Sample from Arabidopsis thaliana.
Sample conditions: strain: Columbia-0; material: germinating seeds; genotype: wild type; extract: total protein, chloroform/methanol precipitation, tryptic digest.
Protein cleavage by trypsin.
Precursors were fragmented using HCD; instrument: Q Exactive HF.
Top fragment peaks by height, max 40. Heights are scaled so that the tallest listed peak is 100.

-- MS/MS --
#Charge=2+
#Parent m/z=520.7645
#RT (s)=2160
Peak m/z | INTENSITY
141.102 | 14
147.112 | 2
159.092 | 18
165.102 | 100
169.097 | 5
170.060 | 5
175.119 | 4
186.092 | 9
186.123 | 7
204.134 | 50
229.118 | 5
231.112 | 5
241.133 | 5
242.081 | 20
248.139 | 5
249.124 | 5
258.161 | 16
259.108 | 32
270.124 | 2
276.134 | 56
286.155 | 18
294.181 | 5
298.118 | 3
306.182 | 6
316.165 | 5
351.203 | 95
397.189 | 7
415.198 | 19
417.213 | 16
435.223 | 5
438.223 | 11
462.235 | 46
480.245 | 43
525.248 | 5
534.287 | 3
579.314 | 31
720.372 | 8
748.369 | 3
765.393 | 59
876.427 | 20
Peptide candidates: {"FQWVEFK[+57.0215]": 0.65, "FQWVE[+57.0215]FK": 0.10}
Matched peaks (first sequence): y1 = 204.134, y2 = 351.203, y3 = 480.245, y4 = 579.314, y5 = 765.393, b2 = 276.134, y1-H2O = 186.123, y3-H2O = 462.235, y5-NH3 = 748.369, y6-NH3 = 876.427, y6-H2O++ = 438.223, b2-NH3 = 259.108, a2 = 248.139, internal VE = 229.118, internal WV-CO = 258.161, internal WV = 286.155, internal WVE-H2O = 397.189, internal WVE = 415.198, imm W = 159.092